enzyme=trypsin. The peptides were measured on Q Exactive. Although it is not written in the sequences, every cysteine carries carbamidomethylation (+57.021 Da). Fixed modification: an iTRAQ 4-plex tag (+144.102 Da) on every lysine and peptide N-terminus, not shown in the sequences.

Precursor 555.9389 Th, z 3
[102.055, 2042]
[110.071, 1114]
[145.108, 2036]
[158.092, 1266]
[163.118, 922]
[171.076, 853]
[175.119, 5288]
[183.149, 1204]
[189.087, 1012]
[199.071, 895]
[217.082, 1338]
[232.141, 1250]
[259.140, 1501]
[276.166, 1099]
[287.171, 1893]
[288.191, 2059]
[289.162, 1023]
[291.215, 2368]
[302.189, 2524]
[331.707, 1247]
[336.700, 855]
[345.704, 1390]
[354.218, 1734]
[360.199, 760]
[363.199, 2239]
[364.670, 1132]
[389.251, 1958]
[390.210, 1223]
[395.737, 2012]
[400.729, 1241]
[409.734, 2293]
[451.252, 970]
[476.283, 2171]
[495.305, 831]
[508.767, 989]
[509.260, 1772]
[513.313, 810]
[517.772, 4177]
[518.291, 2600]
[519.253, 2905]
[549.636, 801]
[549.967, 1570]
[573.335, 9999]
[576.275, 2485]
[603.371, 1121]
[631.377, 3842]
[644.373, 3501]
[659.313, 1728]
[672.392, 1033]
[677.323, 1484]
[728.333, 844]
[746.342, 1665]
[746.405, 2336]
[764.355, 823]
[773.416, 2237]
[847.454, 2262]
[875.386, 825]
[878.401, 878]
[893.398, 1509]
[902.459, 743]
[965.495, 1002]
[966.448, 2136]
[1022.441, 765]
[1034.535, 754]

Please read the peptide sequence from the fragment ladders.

Precursor neutral mass is 1664.795 Da (m/z 555.9389, charge state 3+).

y fragments, read from the C-terminus, starting with one water and one proton (19.018):
y1 175.119: +156.101 = R
y2 276.166: +101.047 = T
y3 363.199: +87.033 = S
y4 476.283: +113.084 = L/I
y5 573.335: +97.052 = P
y6 644.373: +71.038 = A
y7 773.416: +129.043 = E
y8 902.459: +129.043 = E
Mass difference, last y ion to MH+: 763.34 = an open gap

From a start of one proton (1.007), the b ions read from the N-terminal end:
b1 232.141: +231.134 = S with the terminal +144.10
b3 390.210: +158.069 = a mass that would fit A + S, or G + T
b4 519.253: +129.043 = E
b5 576.275: +57.022 = G
b6 677.323: +101.048 = T
b7 764.355: +87.032 = S
b8 893.398: +129.043 = E
b9 1022.441: +129.043 = E

From these steps alone: S[158.069 Da]EGTSEEAPLSTR. L stands for leucine or isoleucine, which have the same mass.

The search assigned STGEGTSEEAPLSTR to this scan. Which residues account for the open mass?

158.069 Da is TG, whose residues add up to 158.069.
Calculated mass 1664.798 Da; observed 1664.795 Da.

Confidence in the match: 99%
Peak labels: 102.055 = imm(E), 145.108 = cleaved tag, 158.092 = y1-NH3, 171.076 = int. TS-H2O, 175.119 = y1, 189.087 = int. TS, 199.071 = int. SE-H2O, 217.082 = int. SE, 232.141 = b1, 259.140 = y2-NH3, 276.166 = y2, 287.171 = y5++, 363.199 = y3, 390.210 = b3, 476.283 = y4, 519.253 = b4, 573.335 = y5, 576.275 = b5, 644.373 = y6, 659.313 = b6-H2O, 677.323 = b6, 746.342 = b7-H2O, 764.355 = b7, 773.416 = y7, 875.386 = b8-H2O, 893.398 = b8, 902.459 = y8, 1022.441 = b9